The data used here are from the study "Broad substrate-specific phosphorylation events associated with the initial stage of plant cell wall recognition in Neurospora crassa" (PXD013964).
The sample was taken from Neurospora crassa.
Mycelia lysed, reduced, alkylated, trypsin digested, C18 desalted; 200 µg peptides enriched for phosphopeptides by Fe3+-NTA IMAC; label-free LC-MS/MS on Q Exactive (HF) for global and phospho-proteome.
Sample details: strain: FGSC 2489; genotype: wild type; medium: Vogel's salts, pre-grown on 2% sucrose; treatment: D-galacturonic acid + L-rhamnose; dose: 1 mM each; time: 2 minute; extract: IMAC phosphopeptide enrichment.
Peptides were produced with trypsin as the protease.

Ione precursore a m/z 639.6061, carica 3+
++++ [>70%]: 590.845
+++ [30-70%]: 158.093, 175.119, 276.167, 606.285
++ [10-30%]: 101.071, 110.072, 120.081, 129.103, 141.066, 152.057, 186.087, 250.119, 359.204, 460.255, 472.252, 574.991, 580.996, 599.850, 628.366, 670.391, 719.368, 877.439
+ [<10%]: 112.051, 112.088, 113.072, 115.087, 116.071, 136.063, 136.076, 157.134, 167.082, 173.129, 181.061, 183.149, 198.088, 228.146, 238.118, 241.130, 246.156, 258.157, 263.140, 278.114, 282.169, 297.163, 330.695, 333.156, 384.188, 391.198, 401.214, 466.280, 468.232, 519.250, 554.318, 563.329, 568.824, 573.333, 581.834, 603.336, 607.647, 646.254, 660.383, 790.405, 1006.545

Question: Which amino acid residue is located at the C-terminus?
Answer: Arginine, R.

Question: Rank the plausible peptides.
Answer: NAFDES[+79.9663]PAQSALSQDTR
Confidence: 98%
Lower-ranked matches: none close

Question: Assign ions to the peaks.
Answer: 101.07 (immonium Q), 112.09 (immonium R-NH3), 120.08 (immonium F), 158.09 (a2), 175.12 (y1), 186.09 (b2), 258.16 (y2-H2O), 276.17 (y2), 333.16 (b3), 384.19 (PAQS internal), 391.20 (y3), 519.25 (y4), 606.29 (y5), 719.37 (y6), 790.41 (y7), 877.44 (y8)

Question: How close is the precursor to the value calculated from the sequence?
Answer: Referenced to the computed m/z of 639.6056, the error is +0.8 ppm.

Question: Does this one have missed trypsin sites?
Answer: No, none.